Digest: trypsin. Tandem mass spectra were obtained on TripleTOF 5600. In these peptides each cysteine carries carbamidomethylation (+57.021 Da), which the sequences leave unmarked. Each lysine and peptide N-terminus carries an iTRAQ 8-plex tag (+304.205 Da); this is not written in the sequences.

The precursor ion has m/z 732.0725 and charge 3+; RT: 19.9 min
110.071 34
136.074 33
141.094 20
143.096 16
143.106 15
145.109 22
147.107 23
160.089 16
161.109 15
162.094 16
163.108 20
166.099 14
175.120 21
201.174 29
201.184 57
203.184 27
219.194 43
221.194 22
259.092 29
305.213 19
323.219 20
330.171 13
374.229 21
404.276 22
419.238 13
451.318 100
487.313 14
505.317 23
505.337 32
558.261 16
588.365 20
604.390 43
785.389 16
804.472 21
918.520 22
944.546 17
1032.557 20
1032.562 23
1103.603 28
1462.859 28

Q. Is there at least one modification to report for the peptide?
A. None to report.

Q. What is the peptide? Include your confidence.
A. SLVEANNAFLENHK (99%)

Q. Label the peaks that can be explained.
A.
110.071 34 imm(H)
136.074 33 unknown
141.094 20 unknown
143.096 16 unknown
143.106 15 unknown
145.109 22 unknown
147.107 23 unknown
160.089 16 unknown
161.109 15 unknown
162.094 16 unknown
163.108 20 unknown
166.099 14 unknown
175.120 21 unknown
201.174 29 unknown
201.184 57 unknown
203.184 27 unknown
219.194 43 unknown
221.194 22 unknown
259.092 29 unknown
305.213 19 intact tag
323.219 20 unknown
330.171 13 unknown
374.229 21 unknown
404.276 22 unknown
419.238 13 unknown
451.318 100 y1+
487.313 14 b2-H2O+
505.317 23 unknown
505.337 32 unknown
558.261 16 unknown
588.365 20 unknown
604.390 43 b3+
785.389 16 unknown
804.472 21 b5+
918.520 22 b6+
944.546 17 y5+
1032.557 20 unknown
1032.562 23 b7+
1103.603 28 b8+
1462.859 28 unknown

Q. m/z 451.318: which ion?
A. m/z 451.318 is assigned as y1+, that is, the last residue (K), charge 1+.

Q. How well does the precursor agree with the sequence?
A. Against the calculated m/z of 732.0741, the error is -2.1 ppm.

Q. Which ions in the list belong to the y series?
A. y1 and y5.